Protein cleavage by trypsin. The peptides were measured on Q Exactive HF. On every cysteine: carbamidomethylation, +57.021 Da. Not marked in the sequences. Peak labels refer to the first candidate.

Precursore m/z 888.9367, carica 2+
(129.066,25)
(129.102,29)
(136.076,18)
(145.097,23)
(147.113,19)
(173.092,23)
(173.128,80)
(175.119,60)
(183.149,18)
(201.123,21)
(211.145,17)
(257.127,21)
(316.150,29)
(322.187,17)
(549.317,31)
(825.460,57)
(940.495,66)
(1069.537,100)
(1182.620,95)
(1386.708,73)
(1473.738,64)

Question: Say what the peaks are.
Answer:
1069.537  y8
1182.620  y9
1386.708  y11
940.495  y7
1473.738  y12
175.119  y1
825.460  y6
549.317  y4
173.092  b2
145.097  a2
136.076  Y immonium
322.187  y2

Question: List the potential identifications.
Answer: ATMSGFLEDYIINFR
Chance of being right: 0.99
Also possible: -

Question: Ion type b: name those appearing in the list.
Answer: b2.